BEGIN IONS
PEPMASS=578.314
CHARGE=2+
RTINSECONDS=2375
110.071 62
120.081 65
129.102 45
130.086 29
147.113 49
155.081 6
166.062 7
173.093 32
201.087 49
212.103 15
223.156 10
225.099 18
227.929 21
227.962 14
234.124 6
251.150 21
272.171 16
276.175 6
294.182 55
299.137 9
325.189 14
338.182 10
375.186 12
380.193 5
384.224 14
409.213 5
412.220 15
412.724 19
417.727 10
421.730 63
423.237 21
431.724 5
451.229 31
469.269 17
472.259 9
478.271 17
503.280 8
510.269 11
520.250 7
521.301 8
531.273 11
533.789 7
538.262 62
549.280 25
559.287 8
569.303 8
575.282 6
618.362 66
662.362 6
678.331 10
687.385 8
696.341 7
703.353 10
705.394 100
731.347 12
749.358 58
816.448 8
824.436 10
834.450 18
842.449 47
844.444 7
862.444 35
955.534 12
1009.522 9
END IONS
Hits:
1. AELHSPNIFK - firm, 99%
Modified residues: none; Chemical formula: C53H82N14O15; Calculated mass: 1154.6084 Da; Cleavages seen: 8 of 9; Specificity: one end was not made by the enzyme; Residues the ladder does not order: A1-E2
Peaks accounted for: 147.113 y_1+ +K | 294.182 y_2+ +F | 521.301 y_4+ +NI | 618.362 y_5+ +P | 705.394 y_6+ +S | 842.449 y_7+ +H | 421.730 y_7++ | 955.534 y_8+ +L | 478.271 y_8++ | 201.087 b_2+ +AE | 451.229 b_4+ +LH | 538.262 b_5+ +S | 749.358 b_7+ +PN | 375.186 b_7++ | 862.444 b_8+ +I | 431.724 b_8++ | 1009.522 b_9+ +F | 129.102 y_1-H2O+ | 130.086 y_1-NH3+ | 687.385 y_6-H2O+ | 824.436 y_7-H2O+ | 412.724 y_7-H2O++ | 469.269 y_8-H2O++ | 533.789 y_9-H2O++ | 520.250 b_5-H2O+ | 731.347 b_7-H2O+ | 173.093 a_2+ | 423.237 a_4+ | 510.269 a_5+ | 834.450 a_8+ | 569.303 precursor-H2O++ | 212.103 int PN | 223.156 int LH-CO | 225.099 int HS | 251.150 int LH | 299.137 int SPN | 325.189 int PNI | 338.182 int LHS | 380.193 int ELH | 412.220 int SPNI | 472.259 int PNIF | 110.071 imm(H) | 120.081 imm(F)

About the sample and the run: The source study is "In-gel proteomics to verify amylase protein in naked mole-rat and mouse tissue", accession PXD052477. The study's record names Mus musculus and Heterocephalus glaber. Conditions of this sample: extract: in-gel tryptic digest. The enzyme used for digestion was trypsin. Acquisition details: instrument Orbitrap Exploris 480, fragmentation HCD.